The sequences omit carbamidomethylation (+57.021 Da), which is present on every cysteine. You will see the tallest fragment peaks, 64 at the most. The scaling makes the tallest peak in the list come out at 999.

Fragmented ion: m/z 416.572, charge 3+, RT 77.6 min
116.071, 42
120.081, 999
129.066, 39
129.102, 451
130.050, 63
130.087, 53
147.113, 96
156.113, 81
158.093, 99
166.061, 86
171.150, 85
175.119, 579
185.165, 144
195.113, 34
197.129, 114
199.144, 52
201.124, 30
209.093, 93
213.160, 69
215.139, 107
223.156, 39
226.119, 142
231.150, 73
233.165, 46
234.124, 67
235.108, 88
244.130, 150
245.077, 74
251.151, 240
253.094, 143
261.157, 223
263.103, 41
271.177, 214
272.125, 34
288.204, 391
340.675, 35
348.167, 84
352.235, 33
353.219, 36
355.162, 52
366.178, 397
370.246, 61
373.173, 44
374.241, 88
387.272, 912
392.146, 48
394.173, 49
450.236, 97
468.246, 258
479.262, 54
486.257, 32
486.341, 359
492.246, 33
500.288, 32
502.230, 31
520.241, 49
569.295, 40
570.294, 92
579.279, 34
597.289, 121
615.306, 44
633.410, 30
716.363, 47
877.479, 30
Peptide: EIKDEFVVLR
Reliability: very high
Other possibilities: none
Mods: none
Molecular formula: C57H94N14O17
Share of listed intensity explained: 59%
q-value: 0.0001
Protein match: DNA polymerase III, beta subunit (dnaN, D5RFT5)
Species: Fusobacterium nucleatum
Precursor neutral mass: 1246.694 Da
Order not shown by the fragments: E1-K3
Fragment matches:
120.081  imm F
387.272  y3
175.119  y1
288.204  y2
486.341  y4
468.246  b4-H2O
271.177  y2-NH3
244.130  int. KD
185.165  int. VL-CO
597.289  b5-H2O
215.139  a2
158.093  y1-NH3
171.150  int. VV-CO
245.077  int. DE
213.160  int. VL
370.246  y3-NH3
199.144  int. VV
520.241  int. KDEF
392.146  int. DEF
615.306  b5
373.173  b6-NH3^2
353.219  b3-H2O
486.257  b4
877.479  y7
633.410  y5

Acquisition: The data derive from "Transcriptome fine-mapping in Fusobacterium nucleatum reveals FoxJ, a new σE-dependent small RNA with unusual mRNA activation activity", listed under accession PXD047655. Species sampled: Fusobacterium nucleatum subsp. nucleatum ATCC 23726. The sample was digested using trypsin. Run on Orbitrap Fusion, fragmented with HCD.